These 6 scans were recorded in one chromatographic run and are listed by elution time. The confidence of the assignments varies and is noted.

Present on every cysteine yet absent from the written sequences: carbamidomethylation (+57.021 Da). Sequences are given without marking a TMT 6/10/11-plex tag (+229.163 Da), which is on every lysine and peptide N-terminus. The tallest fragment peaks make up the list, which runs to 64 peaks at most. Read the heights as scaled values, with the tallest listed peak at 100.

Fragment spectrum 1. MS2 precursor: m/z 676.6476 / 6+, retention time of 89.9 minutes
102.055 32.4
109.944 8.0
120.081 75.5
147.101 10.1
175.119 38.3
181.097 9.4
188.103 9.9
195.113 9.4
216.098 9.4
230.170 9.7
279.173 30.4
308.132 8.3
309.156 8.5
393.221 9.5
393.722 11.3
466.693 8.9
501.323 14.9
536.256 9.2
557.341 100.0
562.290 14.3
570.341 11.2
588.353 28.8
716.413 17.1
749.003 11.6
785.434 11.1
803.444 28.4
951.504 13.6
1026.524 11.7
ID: TLGSQSFNTSDSTM(+15.99)LT(+79.97)PPSS(+79.97)PPPPPPPNEEPATLR picked at isotope +2
Reliability: doubtful, 10%
Next best: TLGSQSFNTSDS(+79.97)TM(+15.99)LTPPSS(+79.97)PPPPPPPNEEPATLR picked at isotope +2 (doubtful, 5%); TLGSQSFNTS(+79.97)DSTM(+15.99)LTPPSS(+79.97)PPPPPPPNEEPATLR picked at isotope +2 (doubtful, 5%); TLGSQSFNTSDSTM(+15.99)LTPPS(+79.97)S(+79.97)PPPPPPPNEEPATLR picked at isotope +2 (doubtful, 5%); something unlisted (leaning, 75%)
The doubt is over which residue is modified.
Assignments, assuming the first:
102.055 32.4 "immonium E"
109.944 8.0 "unknown"
120.081 75.5 "immonium F"
147.101 10.1 "unknown"
175.119 38.3 "y1"
181.097 9.4 "unknown"
188.103 9.9 "internal-SQ-CO"
195.113 9.4 "internal-PP"
216.098 9.4 "internal-SQ"
230.170 9.7 "whole tag"
279.173 30.4 "y5++"
308.132 8.3 "unknown"
309.156 8.5 "internal-PPN"
393.221 9.5 "unknown"
393.722 11.3 "unknown"
466.693 8.9 "unknown"
501.323 14.9 "b3"
536.256 9.2 "unknown"
557.341 100.0 "y5"
562.290 14.3 "y10++"
570.341 11.2 "b4-H2O"
588.353 28.8 "b4"
716.413 17.1 "b5"
749.003 11.6 "unknown"
785.434 11.1 "b6-H2O"
803.444 28.4 "b6"
951.504 13.6 "unknown"
1026.524 11.7 "y9"

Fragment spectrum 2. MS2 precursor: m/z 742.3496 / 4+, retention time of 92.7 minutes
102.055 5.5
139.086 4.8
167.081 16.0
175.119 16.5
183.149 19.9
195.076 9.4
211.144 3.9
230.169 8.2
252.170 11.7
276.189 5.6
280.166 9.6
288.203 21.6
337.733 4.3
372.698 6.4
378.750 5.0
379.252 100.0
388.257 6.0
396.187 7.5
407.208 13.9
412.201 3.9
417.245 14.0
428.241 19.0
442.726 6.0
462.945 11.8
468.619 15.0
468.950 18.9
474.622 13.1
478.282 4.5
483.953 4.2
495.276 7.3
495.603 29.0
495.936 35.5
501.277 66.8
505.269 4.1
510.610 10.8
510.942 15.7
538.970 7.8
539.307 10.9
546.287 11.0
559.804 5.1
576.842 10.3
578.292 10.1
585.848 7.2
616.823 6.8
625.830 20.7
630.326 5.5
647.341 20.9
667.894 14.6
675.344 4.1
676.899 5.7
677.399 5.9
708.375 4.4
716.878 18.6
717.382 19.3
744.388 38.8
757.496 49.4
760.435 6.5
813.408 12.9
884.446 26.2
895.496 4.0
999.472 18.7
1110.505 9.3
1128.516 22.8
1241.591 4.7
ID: SKT(+79.97)PPSNLS(+79.97)PIEDAS(+79.97)PTEELR
Reliability: leaning, 75%
Next best: SKT(+79.97)PPS(+79.97)NLSPIEDAS(+79.97)PTEELR (doubtful, 15%); S(+79.97)KTPPSNLS(+79.97)PIEDAS(+79.97)PTEELR (doubtful, 5%)
The doubt is over which residue is modified.
Protein's organism: Mus musculus
Assignments, assuming the first:
102.055 5.5 "immonium E"
139.086 4.8 "unknown"
167.081 16.0 "unknown"
175.119 16.5 "y1"
183.149 19.9 "internal-PI-CO"
195.076 9.4 "unknown"
211.144 3.9 "internal-PI"
230.169 8.2 "whole tag"
252.170 11.7 "unknown"
276.189 5.6 "unknown"
280.166 9.6 "unknown"
288.203 21.6 "y2"
337.733 4.3 "b2++"
372.698 6.4 "y6++"
378.750 5.0 "unknown"
379.252 100.0 "b3-H3PO4++"
388.257 6.0 "unknown"
396.187 7.5 "internal-PPSN"
407.208 13.9 "y7-H3PO4++"
412.201 3.9 "unknown"
417.245 14.0 "y3"
428.241 19.0 "b3++"
442.726 6.0 "y8-H3PO4++"
462.945 11.8 "unknown"
468.619 15.0 "unknown"
468.950 18.9 "unknown"
474.622 13.1 "unknown"
478.282 4.5 "unknown"
483.953 4.2 "unknown"
495.276 7.3 "unknown"
495.603 29.0 "unknown"
495.936 35.5 "unknown"
501.277 66.8 "unknown"
505.269 4.1 "unknown"
510.610 10.8 "unknown"
510.942 15.7 "unknown"
538.970 7.8 "unknown"
539.307 10.9 "unknown"
546.287 11.0 "y4"
559.804 5.1 "b6-H2O++"
576.842 10.3 "b7-H3PO4++"
578.292 10.1 "unknown"
585.848 7.2 "unknown"
616.823 6.8 "b7-H2O++"
625.830 20.7 "b7++"
630.326 5.5 "unknown"
647.341 20.9 "y5"
667.894 14.6 "unknown"
675.344 4.1 "unknown"
676.899 5.7 "unknown"
677.399 5.9 "unknown"
708.375 4.4 "unknown"
716.878 18.6 "b9-H3PO4++"
717.382 19.3 "b9-H3PO4++ isotope"
744.388 38.8 "y6"
757.496 49.4 "b3-H3PO4"
760.435 6.5 "unknown"
813.408 12.9 "y7-H3PO4"
884.446 26.2 "y8-H3PO4"
895.496 4.0 "unknown"
999.472 18.7 "y9-H3PO4"
1110.505 9.3 "unknown"
1128.516 22.8 "y10-H3PO4"
1241.591 4.7 "y11-H3PO4"

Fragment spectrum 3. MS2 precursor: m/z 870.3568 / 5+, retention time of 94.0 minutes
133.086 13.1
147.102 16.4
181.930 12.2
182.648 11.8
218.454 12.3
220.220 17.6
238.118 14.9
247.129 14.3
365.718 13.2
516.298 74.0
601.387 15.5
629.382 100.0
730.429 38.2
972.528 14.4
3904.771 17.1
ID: AASGITNQMSIDELS(+79.97)PCEEEAPSS(+79.97)PAEDEHNQNGNLD picked at isotope +2
Reliability: doubtful, 15%
Next best: AASGITNQMS(+79.97)IDELS(+79.97)PCEEEAPSSPAEDEHNQN(+0.98)GNLD picked at isotope +1 (doubtful, 15%); AASGITNQMS(+79.97)IDELSPCEEEAPSS(+79.97)PAEDEHNQNGNLD picked at isotope +2 (doubtful, 5%); something unlisted (leaning, 65%)
Assignments, assuming the first:
133.086 13.1 "unknown"
147.102 16.4 "unknown"
181.930 12.2 "unknown"
182.648 11.8 "unknown"
218.454 12.3 "unknown"
220.220 17.6 "unknown"
238.118 14.9 "unknown"
247.129 14.3 "y2"
365.718 13.2 "unknown"
516.298 74.0 "b4"
601.387 15.5 "a5"
629.382 100.0 "b5"
730.429 38.2 "b6"
972.528 14.4 "b8"
3904.771 17.1 "unknown"

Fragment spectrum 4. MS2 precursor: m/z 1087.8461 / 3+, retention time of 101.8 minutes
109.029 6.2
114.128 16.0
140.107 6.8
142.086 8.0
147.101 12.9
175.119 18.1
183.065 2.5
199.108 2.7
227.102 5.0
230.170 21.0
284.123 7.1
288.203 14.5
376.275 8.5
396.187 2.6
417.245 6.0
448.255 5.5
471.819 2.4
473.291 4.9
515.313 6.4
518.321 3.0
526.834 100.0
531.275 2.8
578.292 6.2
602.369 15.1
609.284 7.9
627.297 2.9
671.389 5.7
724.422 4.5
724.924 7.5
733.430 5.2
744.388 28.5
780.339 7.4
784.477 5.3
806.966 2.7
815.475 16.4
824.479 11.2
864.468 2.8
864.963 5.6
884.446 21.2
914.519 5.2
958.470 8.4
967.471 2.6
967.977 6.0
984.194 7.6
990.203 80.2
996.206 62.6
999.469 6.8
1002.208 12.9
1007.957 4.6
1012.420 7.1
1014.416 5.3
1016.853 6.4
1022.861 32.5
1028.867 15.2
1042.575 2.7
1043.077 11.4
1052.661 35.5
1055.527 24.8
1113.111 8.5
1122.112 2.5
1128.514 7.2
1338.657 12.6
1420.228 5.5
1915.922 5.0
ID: ERPKT(+79.97)PPSNLS(+79.97)PIEDAS(+79.97)PTEELR
Reliability: fairly confident, 90%
Next best: n/a
Calculated monoisotopic mass: 3260.5174 Da
Precursor error: -0.3 ppm
Protein's organism: Mus musculus
Stretches of unproven order: E1-R2, P3-S17, P18-E20
Assignments:
109.029 6.2 "unknown"
114.128 16.0 "unknown"
140.107 6.8 "unknown"
142.086 8.0 "unknown"
147.101 12.9 "unknown"
175.119 18.1 "y1"
183.065 2.5 "unknown"
199.108 2.7 "unknown"
227.102 5.0 "unknown"
230.170 21.0 "whole tag"
284.123 7.1 "unknown"
288.203 14.5 "y2"
376.275 8.5 "unknown"
396.187 2.6 "internal-PPSN"
417.245 6.0 "y3"
448.255 5.5 "unknown"
471.819 2.4 "unknown"
473.291 4.9 "unknown"
515.313 6.4 "b2"
518.321 3.0 "unknown"
526.834 100.0 "b5-H3PO4++"
531.275 2.8 "unknown"
578.292 6.2 "unknown"
602.369 15.1 "unknown"
609.284 7.9 "unknown"
627.297 2.9 "unknown"
671.389 5.7 "unknown"
724.422 4.5 "b9-H3PO4++"
724.924 7.5 "b9-H3PO4++ isotope"
733.430 5.2 "unknown"
744.388 28.5 "y6"
780.339 7.4 "unknown"
784.477 5.3 "unknown"
806.966 2.7 "unknown"
815.475 16.4 "unknown"
824.479 11.2 "unknown"
864.468 2.8 "b11-H3PO4++"
864.963 5.6 "b11-H3PO4++ isotope"
884.446 21.2 "y8-H3PO4"
914.519 5.2 "unknown"
958.470 8.4 "unknown"
967.471 2.6 "unknown"
967.977 6.0 "unknown"
984.194 7.6 "unknown"
990.203 80.2 "unknown"
996.206 62.6 "unknown"
999.469 6.8 "y9-H3PO4"
1002.208 12.9 "unknown"
1007.957 4.6 "unknown"
1012.420 7.1 "unknown"
1014.416 5.3 "unknown"
1016.853 6.4 "unknown"
1022.861 32.5 "unknown"
1028.867 15.2 "unknown"
1042.575 2.7 "unknown"
1043.077 11.4 "unknown"
1052.661 35.5 "b5-H3PO4"
1055.527 24.8 "unknown"
1113.111 8.5 "unknown"
1122.112 2.5 "unknown"
1128.514 7.2 "y10-H3PO4"
1338.657 12.6 "y12-H3PO4"
1420.228 5.5 "unknown"
1915.922 5.0 "unknown"

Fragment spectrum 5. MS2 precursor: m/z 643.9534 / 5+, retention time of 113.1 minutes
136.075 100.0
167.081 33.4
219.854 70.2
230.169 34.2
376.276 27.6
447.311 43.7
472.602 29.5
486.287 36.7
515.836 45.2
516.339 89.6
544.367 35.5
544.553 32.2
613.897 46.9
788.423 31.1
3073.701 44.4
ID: QQPYQM(+15.99)RPSLYALS(+79.97)PVKEPAK picked at isotope +1
Reliability: tentative, 50%
Next best: QQPY(+79.97)QM(+15.99)RPSLYALSPVKEPAK picked at isotope +1 (doubtful, 15%); QQPYQM(+15.99)RPS(+79.97)LYALSPVKEPAK picked at isotope +1 (doubtful, 10%); QQPYQM(+15.99)RPSLY(+79.97)ALSPVKEPAK picked at isotope +1 (doubtful, 10%)
The doubt is over which residue is modified.
Protein's organism: Mus musculus
Assignments, assuming the first:
136.075 100.0 "immonium Y"
167.081 33.4 "unknown"
219.854 70.2 "unknown"
230.169 34.2 "whole tag"
376.276 27.6 "y1"
447.311 43.7 "y2"
472.602 29.5 "unknown"
486.287 36.7 "b2"
515.836 45.2 "y5++"
516.339 89.6 "y5++ isotope"
544.367 35.5 "y3"
544.553 32.2 "unknown"
613.897 46.9 "y7++"
788.423 31.1 "unknown"
3073.701 44.4 "unknown"

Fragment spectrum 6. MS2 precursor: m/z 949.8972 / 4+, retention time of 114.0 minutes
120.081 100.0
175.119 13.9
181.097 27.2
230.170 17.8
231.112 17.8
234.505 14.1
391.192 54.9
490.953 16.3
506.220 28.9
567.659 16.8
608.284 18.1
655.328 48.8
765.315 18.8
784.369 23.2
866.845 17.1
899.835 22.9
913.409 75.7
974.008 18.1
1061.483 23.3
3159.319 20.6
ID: YFDEEFTAQM(+15.99)ITIT(+79.97)PPDQDDSMECVDSER picked at isotope +2
Reliability: doubtful, 30%
Next best: YFDEEFT(+79.97)AQMITITPPDQDDSM(+15.99)ECVDSER picked at isotope +2 (doubtful, 20%); YFDEEFTAQM(+15.99)ITITPPDQDDS(+79.97)MECVDSER picked at isotope +2 (doubtful, 15%); YFDEEFT(+79.97)AQM(+15.99)ITITPPDQDDSMECVDSER picked at isotope +2 (doubtful, 10%); something unlisted (doubtful, 25%)
The doubt is over which residue is modified.
Protein's organism: Mus musculus
Assignments, assuming the first:
120.081 100.0 "immonium F"
175.119 13.9 "y1"
181.097 27.2 "unknown"
230.170 17.8 "whole tag"
231.112 17.8 "unknown"
234.505 14.1 "unknown"
391.192 54.9 "y3"
490.953 16.3 "unknown"
506.220 28.9 "y4"
567.659 16.8 "unknown"
608.284 18.1 "unknown"
655.328 48.8 "b3"
765.315 18.8 "y6"
784.369 23.2 "b4"
866.845 17.1 "unknown"
899.835 22.9 "unknown"
913.409 75.7 "b5"
974.008 18.1 "unknown"
1061.483 23.3 "unknown"
3159.319 20.6 "unknown"

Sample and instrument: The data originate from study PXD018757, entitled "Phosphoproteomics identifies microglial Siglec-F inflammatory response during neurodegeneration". The sample analysed here came from Mus musculus. Proteolysis was carried out with trypsin. Peptide fragmentation: HCD.